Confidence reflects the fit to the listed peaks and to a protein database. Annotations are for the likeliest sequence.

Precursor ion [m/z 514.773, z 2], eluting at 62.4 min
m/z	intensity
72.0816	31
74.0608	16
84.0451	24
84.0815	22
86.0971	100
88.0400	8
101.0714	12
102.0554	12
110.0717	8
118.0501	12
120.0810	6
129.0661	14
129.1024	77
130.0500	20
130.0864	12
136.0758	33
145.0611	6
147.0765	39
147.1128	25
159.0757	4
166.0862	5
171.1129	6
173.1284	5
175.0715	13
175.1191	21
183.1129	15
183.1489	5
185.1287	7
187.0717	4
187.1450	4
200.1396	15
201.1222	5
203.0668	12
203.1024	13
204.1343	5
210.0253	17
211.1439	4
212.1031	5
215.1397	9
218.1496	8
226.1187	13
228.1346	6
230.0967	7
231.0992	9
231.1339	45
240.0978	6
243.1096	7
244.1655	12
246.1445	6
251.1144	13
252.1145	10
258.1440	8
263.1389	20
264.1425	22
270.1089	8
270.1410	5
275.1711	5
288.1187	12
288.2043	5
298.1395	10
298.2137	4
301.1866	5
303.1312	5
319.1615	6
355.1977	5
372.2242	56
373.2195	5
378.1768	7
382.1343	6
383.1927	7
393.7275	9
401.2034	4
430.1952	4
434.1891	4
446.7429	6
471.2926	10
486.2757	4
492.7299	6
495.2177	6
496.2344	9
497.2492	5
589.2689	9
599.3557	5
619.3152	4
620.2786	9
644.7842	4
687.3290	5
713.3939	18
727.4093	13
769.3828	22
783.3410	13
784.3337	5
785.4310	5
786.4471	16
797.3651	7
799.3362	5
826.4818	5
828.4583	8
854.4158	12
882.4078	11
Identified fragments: imm L/I 86.0971 | y1-H2O+ 129.1024 | y3+ 372.2242 | imm V 72.0816 | y1+ 147.1128 | imm Q-NH3 84.0451 | imm K-NH3 84.0815 | y6+ 713.3939 | a2+ 175.0715 | imm Q 101.0714 | b2+ 203.0668 | y1-NH3+ 130.0864 | y4+ 471.2926 | b3-H2O+ 298.1395 | a1+ 88.0400 | y2-NH3+ 258.1440 | y7+ 826.4818 | y2+ 275.1711 | y3-NH3+ 355.1977 | y5+ 599.3557 | b4+ 430.1952
Proposed peptide: DSLNQVPQK, probability 0.99
Molecular formula: C43H73N13O16
Calculated monoisotopic mass: 1027.5298 Da
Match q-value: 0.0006
Stretches of unproven order: D1-S2

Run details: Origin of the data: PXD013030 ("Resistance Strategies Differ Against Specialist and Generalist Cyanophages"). The sample: organism: Synechococcus; treatment: cyanophage infection. Cleaved with trypsin. Mass spectrometer Q Exactive, fragmentation HCD.